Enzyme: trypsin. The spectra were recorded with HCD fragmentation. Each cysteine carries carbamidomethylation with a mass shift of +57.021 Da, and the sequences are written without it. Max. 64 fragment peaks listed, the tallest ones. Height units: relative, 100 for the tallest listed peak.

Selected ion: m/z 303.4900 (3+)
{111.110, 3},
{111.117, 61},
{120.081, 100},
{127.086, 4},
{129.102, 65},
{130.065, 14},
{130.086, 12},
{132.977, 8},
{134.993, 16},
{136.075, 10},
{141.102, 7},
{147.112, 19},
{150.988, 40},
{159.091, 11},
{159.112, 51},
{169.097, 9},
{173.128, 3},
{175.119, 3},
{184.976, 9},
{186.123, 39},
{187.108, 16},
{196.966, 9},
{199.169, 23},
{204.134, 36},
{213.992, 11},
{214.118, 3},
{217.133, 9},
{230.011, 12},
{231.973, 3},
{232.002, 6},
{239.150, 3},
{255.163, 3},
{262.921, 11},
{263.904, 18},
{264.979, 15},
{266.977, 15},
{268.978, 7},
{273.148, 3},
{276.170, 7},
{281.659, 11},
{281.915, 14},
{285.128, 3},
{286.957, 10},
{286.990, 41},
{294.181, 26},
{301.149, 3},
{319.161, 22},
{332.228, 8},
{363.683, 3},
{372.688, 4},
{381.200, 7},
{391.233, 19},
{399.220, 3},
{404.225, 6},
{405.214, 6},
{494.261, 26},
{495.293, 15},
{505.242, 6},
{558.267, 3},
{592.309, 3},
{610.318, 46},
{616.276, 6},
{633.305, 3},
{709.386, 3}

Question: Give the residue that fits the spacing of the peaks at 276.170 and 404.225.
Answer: Gap of 128.055 observed, consistent with residue mass 128.059 for glutamine (Q).

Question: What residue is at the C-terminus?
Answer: K, lysine.

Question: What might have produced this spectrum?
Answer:
#1 FKQWN(+0.98)GK (confidence 0.90)

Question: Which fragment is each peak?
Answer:
147.112 y(1)
204.134 y(2)
319.161 y(3)
505.242 y(4)
633.305 y(5)
381.200 y(6)++
276.170 b(2)
404.225 b(3)
129.102 y(1)-H2O
130.086 y(1)-NH3
186.123 y(2)-H2O
187.108 y(2)-NH3
301.149 y(3)-H2O
616.276 y(5)-NH3
372.688 y(6)-NH3++
558.267 internal KQWN(+0.98)
120.081 Imm-F
159.091 Imm-W

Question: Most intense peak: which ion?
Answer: The peak at m/z 120.081 comes from Imm-F, that is, the immonium ion of phenylalanine.

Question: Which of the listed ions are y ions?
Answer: y1, y2, y3, y4, y5 and y6.

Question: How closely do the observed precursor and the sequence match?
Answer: The m/z should be 303.4923 in theory, so the error is -7.7 ppm.